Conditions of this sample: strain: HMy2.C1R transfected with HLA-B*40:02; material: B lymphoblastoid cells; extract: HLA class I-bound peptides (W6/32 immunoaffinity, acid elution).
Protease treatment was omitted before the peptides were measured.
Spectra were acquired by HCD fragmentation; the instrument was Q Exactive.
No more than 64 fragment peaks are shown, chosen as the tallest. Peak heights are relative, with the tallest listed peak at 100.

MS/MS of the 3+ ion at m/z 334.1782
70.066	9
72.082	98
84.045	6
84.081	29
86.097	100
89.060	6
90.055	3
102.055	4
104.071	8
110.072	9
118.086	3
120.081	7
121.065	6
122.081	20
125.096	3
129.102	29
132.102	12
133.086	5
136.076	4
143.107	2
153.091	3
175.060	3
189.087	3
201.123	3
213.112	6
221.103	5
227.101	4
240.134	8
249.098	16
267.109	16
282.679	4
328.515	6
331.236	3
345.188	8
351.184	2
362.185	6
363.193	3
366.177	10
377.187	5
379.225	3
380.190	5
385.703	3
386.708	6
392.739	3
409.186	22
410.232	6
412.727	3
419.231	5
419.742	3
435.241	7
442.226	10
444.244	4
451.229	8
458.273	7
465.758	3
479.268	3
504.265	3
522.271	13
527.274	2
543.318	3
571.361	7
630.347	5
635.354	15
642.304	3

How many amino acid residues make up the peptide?
It contains 8 residues.

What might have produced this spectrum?
VEHLISRM(+15.99)
Assignment confidence: 90%

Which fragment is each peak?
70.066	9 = unknown
72.082	98 = Imm-V
84.045	6 = Imm-E-H2O
84.081	29 = unknown
86.097	100 = Imm-L/I
89.060	6 = unknown
90.055	3 = unknown
102.055	4 = Imm-E
104.071	8 = unknown
110.072	9 = Imm-H
118.086	3 = unknown
120.081	7 = unknown
121.065	6 = unknown
122.081	20 = unknown
125.096	3 = unknown
129.102	29 = unknown
132.102	12 = unknown
133.086	5 = unknown
136.076	4 = unknown
143.107	2 = unknown
153.091	3 = unknown
175.060	3 = unknown
189.087	3 = unknown
201.123	3 = a(2)
213.112	6 = unknown
221.103	5 = unknown
227.101	4 = unknown
240.134	8 = b(4)^2
249.098	16 = internal EH-H2O
267.109	16 = internal EH
282.679	4 = unknown
328.515	6 = unknown
331.236	3 = unknown
345.188	8 = y(3)-CH4SO
351.184	2 = unknown
362.185	6 = internal EHL-H2O
363.193	3 = unknown
366.177	10 = b(3)
377.187	5 = unknown
379.225	3 = unknown
380.190	5 = internal EHL
385.703	3 = unknown
386.708	6 = y(6)^2
392.739	3 = unknown
409.186	22 = y(3)
410.232	6 = unknown
412.727	3 = unknown
419.231	5 = y(7)-CH4SO^2
419.742	3 = unknown
435.241	7 = unknown
442.226	10 = y(7)-H2O^2
444.244	4 = unknown
451.229	8 = y(7)^2
458.273	7 = y(4)-CH4SO
465.758	3 = unknown
479.268	3 = unknown
504.265	3 = y(4)-H2O
522.271	13 = y(4)
527.274	2 = unknown
543.318	3 = unknown
571.361	7 = unknown
630.347	5 = unknown
635.354	15 = y(5)
642.304	3 = unknown

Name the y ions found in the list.
y3, y4, y5, y6 and y7.

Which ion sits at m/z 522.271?
Peak at m/z 522.271, assigned y(4): the last 4 residues (ISRM), charge 1+.